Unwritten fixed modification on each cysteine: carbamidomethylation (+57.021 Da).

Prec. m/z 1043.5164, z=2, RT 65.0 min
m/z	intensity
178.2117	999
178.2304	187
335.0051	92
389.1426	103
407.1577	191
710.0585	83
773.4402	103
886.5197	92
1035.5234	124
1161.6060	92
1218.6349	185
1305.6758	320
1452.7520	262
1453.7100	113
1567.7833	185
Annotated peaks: 773.4402 -> y5, 886.5197 -> y6, 1161.6060 -> y9, 1218.6349 -> y10, 1305.6758 -> y11, 1452.7520 -> y12, 407.1577 -> b3, 389.1426 -> b3-18
Top candidate: EYNLNFSGSSTIQEVK(+114.04)R
Reliability: very likely, 90%
Competing matches: none in contention
Elemental formula: C89H140N26O32 | Calculated mass: 2085.0127 Da | Matched intensity: 43% | Backbone bonds with an ion: 7 of 16 | Protein: FAS-associated factor 1 (FAF1, Q9UNN5) | Location: 206-222 | Protein's organism: Homo sapiens | Precursor neutral mass: 2085.018 Da

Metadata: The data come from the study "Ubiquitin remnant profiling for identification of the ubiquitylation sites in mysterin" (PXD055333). Material from Homo sapiens was analysed. Sample conditions: strain: HEK293T; material: cells; genotype: mysterin RING finger and RZ finger mutant (H4014N/H4509A) overexpression; extract: K-ε-GG ubiquitin remnant peptide enrichment. Digestion: trypsin. MS2 spectra: HCD, acquired on Orbitrap Fusion Lumos.